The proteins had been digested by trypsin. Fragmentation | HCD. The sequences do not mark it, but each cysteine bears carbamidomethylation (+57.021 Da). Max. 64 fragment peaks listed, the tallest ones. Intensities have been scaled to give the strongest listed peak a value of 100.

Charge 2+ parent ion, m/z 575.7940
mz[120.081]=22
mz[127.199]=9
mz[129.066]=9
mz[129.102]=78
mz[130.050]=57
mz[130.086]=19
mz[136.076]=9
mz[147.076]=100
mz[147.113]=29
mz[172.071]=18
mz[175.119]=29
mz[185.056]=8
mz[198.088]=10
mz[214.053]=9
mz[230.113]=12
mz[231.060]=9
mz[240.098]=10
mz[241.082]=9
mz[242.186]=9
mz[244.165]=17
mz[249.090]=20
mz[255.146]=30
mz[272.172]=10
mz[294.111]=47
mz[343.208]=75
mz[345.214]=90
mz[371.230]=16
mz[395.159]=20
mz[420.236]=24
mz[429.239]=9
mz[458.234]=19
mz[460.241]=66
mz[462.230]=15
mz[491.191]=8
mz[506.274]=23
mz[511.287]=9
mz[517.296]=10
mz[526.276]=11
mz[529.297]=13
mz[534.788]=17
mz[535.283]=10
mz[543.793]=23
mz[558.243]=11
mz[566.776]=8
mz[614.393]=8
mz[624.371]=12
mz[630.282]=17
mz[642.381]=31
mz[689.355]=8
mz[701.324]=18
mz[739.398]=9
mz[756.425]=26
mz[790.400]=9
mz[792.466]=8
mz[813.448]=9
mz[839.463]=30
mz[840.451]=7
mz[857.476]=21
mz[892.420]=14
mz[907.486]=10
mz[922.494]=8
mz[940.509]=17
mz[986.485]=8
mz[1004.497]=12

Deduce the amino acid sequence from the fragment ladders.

In neutral form, the 2+ precursor at m/z 575.7940 has a mass of 1149.573 Da.

Take water plus a proton (19.018) as the start and read the y series from the C-terminus:
y1 147.076: +128.058 = Q
y2 294.111: +147.035 = M(+15.99)
y3 395.159: +101.048 = T
Difference between MH+ and the last y ion: 755.42 = a stretch that the mass alone does not identify

b series (read from the N-terminus; start 1.007, a proton):
b2 242.186: +241.179 = a gap that could be K + L/I
b3 371.230: +129.044 = E
b5 529.297: +158.067 = a gap that could be A + S, or G + T
b6 642.381: +113.084 = L/I
b7 756.425: +114.044 = N
b8 857.476: +101.051 = T
b9 1004.497: +147.021 = M(+15.99)
Last b ion to whole peptide (MH+, less water): 128.07 = Q

These steps get as far as (241.179 Da)E(158.067 Da)LNTM[+15.9949]Q, leaving the gaps open. Read L as L or I.

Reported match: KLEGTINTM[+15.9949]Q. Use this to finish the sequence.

The gap of 241.179 is KL, calculated 241.179.
The gap of 158.067 is GT, calculated 158.069.
Peptide mass: 1149.570 Da (calculated).

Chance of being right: 99%
Fragment annotation:
147.076: y1
130.050: y1-NH3
294.111: y2
642.381: b6
839.463: b8-H2O
756.425: b7
420.236: b8-H2O++
543.793: p-CH4SO++
857.476: b8
395.159: y3
940.509: b9-CH4SO
371.230: b3
529.297: b5
230.113: y2-CH4SO
624.371: b6-H2O
1004.497: b9
511.287: b5-H2O
739.398: b7-NH3
242.186: b2
429.239: b8++
129.066: y1-H2O
491.191: y4-H2O
840.451: b8-NH3